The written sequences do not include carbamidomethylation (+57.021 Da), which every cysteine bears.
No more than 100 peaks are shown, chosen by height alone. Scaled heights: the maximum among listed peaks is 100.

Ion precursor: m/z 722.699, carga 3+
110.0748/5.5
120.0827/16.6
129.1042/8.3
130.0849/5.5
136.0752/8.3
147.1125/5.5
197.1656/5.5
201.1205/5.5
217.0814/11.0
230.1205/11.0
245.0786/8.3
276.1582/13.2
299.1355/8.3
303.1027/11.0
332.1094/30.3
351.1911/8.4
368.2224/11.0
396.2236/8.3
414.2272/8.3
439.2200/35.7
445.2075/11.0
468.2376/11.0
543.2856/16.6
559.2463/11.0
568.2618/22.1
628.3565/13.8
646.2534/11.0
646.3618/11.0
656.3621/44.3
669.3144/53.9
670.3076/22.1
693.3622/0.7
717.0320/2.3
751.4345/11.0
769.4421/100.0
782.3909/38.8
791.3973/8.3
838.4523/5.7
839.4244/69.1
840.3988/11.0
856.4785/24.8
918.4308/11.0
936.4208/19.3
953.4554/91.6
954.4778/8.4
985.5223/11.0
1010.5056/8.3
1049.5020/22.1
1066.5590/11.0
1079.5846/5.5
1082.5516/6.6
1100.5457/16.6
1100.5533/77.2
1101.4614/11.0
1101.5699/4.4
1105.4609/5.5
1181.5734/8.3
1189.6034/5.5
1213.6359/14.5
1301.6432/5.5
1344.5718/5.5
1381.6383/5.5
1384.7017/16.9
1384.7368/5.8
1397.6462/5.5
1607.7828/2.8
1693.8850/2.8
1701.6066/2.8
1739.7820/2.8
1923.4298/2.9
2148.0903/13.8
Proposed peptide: KGVEEIISEDLNGLTEYEK (prob. 0.99)
Elemental formula: C94H152N22O36 | Theoretical neutral mass: 2165.0740 Da | Explained intensity: 68% | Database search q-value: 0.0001
Marked peaks:
769.4421	b7
953.4554	y8
839.4244	y7
669.3144	y5
656.3621	b6
782.3909	y6
439.2200	y3
332.1094	int(SED)
856.4785	b8
568.2618	y4
1049.5020	y9-NH3
936.4208	y8-NH3
1384.7017	b13
543.2856	b5
1100.5457	b10
1213.6359	b11
276.1582	y2
217.0814	int(SE)
751.4345	b7-H2O
985.5223	b9
1066.5590	y9
129.1042	y1-H2O
136.0752	imm. Y
245.0786	int(ED)
396.2236	b4-H2O
414.2272	b4
791.3973	b15-NH3(2+)
1010.5056	b18(2+)
1181.5734	y10
1082.5516	b10-H2O
838.4523	b8-H2O
130.0849	y1-NH3
147.1125	y1
1397.6462	y12
717.0320	prec-NH3(3+)

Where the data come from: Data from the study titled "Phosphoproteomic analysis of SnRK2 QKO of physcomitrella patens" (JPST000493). The study looks for phosphoproteins that act downstream of SnRK2 protein kinases in abscisic acid (ABA) signalling in the moss Physcomitrella patens. Phosphoproteomes of a SnRK2 quadruple knockout mutant were measured by label-free LC-MS/MS, presumably alongside wild type. Sample details: organism: Physcomitrella patens. Digestion: trypsin. Run on TripleTOF 5600.